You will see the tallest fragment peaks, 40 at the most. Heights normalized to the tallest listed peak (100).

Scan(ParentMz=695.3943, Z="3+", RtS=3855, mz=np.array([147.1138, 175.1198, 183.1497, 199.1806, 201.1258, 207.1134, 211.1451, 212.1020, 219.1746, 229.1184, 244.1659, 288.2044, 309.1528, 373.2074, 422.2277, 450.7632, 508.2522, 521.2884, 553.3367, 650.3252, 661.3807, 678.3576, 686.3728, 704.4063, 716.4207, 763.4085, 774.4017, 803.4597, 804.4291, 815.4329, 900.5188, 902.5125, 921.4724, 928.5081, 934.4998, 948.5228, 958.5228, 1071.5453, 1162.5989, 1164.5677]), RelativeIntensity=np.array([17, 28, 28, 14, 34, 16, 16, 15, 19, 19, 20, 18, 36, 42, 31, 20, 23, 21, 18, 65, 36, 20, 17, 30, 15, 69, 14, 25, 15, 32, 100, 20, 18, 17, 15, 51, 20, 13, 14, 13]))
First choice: NH[Carbamidomethyl]LVEIPPNLPSSLVELR, probability 45%; [Carbamidomethyl]-NHLVEIPPNLPSSLVELR, probability 20%
Interpreted peaks, taking the likeliest candidate: 175.1198 is y1; 183.1497 is IP-CO internal; 201.1258 is SL internal; 211.1451 is IP internal; 212.1020 is PN internal; 229.1184 is VE internal; 288.2044 is y2; 373.2074 is b6-H2O^2; 422.2277 is b7-NH3^2; 450.7632 is y8^2; 521.2884 is b4; 650.3252 is b5; 661.3807 is y12^2; 716.4207 is y6; 763.4085 is b6; 803.4597 is y7; 900.5188 is y8; 1071.5453 is b9

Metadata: The material is from Homo sapiens. Experimental condition: material: kidney biopsy, formalin-fixed paraffin-embedded; clinical group: focal segmental glomerulosclerosis (children). Proteolysis: trypsin. The instrument was Q Exactive HF, and the fragmentation method was HCD.